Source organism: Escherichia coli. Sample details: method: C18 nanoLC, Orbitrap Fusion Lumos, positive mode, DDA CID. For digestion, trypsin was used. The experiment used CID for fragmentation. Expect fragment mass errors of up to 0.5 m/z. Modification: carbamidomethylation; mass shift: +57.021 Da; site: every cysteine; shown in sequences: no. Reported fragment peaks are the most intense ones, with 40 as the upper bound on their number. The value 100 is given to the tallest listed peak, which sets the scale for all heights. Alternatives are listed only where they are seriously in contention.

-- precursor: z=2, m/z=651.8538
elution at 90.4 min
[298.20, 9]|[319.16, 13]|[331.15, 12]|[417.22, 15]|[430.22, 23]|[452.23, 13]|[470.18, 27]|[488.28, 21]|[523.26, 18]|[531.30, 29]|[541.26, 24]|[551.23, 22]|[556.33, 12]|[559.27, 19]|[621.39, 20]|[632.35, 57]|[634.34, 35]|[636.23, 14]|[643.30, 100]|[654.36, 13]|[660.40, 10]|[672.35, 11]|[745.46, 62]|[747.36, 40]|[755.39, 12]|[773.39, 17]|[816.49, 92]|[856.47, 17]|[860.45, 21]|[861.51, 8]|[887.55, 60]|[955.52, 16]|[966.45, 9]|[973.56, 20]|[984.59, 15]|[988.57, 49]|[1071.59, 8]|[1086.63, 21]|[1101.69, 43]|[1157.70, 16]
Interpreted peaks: y3 at 319.16; y6++ at 331.15; y10++ at 551.23; b6 at 556.33; y6 at 660.40; y7 at 747.36; y8 at 860.45; y8 13C at 861.51; y9-H2O at 955.52; b10-H2O at 966.45; y9 at 973.56; b10 at 984.59; b11 at 1071.59; y10 at 1101.69
Call: GSGQLLSDLLSGR, 99%
Modified residues: none; Chemical formula: C54H95N17O20; Precursor mass error: -0.7 ppm; From protein: D-amino acid dehydrogenase (dadA, P0A6J7); Species: Escherichia coli; Measured neutral mass: 1301.693 Da